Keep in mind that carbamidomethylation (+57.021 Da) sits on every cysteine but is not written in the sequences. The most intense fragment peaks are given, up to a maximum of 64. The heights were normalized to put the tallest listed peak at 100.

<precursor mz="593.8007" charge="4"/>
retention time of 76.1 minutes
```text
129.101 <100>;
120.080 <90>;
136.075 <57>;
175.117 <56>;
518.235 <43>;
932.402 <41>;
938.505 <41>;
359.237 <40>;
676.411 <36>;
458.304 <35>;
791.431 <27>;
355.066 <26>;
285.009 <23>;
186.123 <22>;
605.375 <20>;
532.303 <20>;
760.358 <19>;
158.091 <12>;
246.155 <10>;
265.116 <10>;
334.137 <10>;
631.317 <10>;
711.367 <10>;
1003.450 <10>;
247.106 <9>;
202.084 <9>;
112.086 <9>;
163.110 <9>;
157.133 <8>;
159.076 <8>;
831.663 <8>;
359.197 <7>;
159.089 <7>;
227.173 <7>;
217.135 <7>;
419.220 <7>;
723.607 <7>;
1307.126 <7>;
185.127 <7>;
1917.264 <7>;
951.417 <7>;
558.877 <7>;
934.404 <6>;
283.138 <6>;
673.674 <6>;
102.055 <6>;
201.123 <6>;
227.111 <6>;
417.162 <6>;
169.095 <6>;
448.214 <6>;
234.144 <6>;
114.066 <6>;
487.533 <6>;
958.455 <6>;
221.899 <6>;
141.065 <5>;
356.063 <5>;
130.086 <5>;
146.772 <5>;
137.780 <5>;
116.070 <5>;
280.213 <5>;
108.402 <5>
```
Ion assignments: 175.117 (y1) | 246.155 (y2) | 359.237 (y3) | 458.304 (y4) | 605.375 (y5) | 676.411 (y6) | 791.431 (y7) | 938.505 (y8) | 158.091 (y1-17) | 518.235 (b4-18) | 631.317 (b5-18) | 760.358 (b6-18) | 932.402 (b8-18) | 1003.450 (b9-18) | 102.055 (a1) | 265.116 (a2) | 157.133 (int AL-28) | 185.127 (int AL) | 186.123 (int GK) | 334.137 (int FDA) | 448.214 (int DGKF) | 112.086 (imm(R-17)) | 120.080 (imm(F)) | 136.075 (imm(Y))
Call: EYSRLEGDALDGKFDAFVLAR
Assignment confidence: 90%
PTMs: none; Calculated mass: 2371.1808 Da; Explained intensity: 61%; Protein match: Solute-binding lipoprotein (SCO6644, O86690); Location: 382-402; Protein's organism: Streptomyces coelicolor

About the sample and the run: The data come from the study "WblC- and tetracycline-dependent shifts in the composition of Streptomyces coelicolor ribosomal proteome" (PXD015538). Taxon: Streptomyces coelicolor A3(2). The study tests whether the antibiotic-responsive transcription factor WblC (WhiB7) changes the protein composition of ribosomes during tetracycline stress in Streptomyces coelicolor. 70S ribosome fractions from untreated wild type, tetracycline-treated wild type and tetracycline-treated ΔwblC cells were compared by label-free quantitative proteomics. Experimental condition: strain: A3(2); material: 70S ribosome fraction; genotype: wild type; treatment: untreated. The protease used was trypsin. Instrument: Q Exactive; fragmentation: HCD.